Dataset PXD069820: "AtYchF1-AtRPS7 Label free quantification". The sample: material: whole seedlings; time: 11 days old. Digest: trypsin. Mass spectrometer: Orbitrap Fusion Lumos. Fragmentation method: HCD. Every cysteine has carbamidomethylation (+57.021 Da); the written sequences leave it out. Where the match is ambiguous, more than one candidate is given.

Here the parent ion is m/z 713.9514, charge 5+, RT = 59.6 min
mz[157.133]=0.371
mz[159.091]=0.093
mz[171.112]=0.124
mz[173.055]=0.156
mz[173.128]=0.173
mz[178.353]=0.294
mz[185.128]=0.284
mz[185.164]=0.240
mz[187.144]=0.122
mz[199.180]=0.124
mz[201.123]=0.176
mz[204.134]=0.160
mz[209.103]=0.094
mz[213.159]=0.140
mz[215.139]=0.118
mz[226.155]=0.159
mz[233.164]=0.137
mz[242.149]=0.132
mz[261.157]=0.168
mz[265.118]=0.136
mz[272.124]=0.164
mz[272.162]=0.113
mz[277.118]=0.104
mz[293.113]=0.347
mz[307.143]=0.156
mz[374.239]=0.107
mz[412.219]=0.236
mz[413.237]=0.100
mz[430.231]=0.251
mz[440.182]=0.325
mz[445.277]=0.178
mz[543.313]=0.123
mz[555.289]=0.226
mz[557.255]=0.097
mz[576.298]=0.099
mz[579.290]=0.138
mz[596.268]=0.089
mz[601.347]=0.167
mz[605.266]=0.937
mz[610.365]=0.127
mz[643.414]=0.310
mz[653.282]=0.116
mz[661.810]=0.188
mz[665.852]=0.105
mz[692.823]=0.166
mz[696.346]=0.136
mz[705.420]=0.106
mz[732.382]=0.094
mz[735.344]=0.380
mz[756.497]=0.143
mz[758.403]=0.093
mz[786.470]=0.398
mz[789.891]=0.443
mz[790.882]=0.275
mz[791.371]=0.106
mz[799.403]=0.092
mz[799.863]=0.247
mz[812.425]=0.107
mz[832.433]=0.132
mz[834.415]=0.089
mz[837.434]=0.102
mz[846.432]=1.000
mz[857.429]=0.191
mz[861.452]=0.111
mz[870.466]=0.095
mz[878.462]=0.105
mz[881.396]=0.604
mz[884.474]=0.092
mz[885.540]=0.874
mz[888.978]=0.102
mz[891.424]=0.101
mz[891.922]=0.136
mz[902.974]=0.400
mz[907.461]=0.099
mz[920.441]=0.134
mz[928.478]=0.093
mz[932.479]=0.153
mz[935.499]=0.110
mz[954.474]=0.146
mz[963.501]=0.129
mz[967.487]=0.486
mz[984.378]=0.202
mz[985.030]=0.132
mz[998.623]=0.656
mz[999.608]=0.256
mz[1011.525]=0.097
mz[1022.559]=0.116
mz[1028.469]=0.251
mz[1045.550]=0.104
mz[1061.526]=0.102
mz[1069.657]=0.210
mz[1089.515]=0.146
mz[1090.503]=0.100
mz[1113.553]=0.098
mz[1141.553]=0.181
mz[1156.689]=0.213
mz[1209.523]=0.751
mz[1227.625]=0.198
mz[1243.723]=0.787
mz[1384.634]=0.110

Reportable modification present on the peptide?
Modifications to report: none.

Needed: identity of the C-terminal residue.
Lysine, K.

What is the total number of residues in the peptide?
It contains 30 residues.

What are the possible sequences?
GLDGHVMEHLKVFDIIYEFIPKSEDSCVCK, 0.99

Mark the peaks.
{"y2": 307.143, "y5": 653.282, "y8": 984.378, "y10": 1209.523, "y10(2+)": 605.266, "y11(2+)": 661.810, "y12(2+)": 735.344, "y13(2+)": 799.863, "y14(2+)": 881.396, "b2": 171.112, "b6": 579.290, "b10": 1089.515, "b13(2+)": 732.382, "b14(2+)": 789.891, "b15(2+)": 846.432, "b16(2+)": 902.974, "b21(2+)": 1227.625, "b22(3+)": 861.452, "y10-H2O(2+)": 596.268, "b15-H2O(2+)": 837.434, "b19-H2O(2+)": 1113.553, "a10": 1061.526, "internal YEF": 440.182, "internal PKSED": 557.255}

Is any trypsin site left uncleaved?
2 in total, after K11 and K22.

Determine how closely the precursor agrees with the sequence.
The error is +3.2 ppm relative to the theoretical m/z of 713.9491.

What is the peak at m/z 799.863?
The signal at m/z 799.863 corresponds to y13(2+), namely the last 13 residues (EFIPKSEDSCVCK), charge 2+.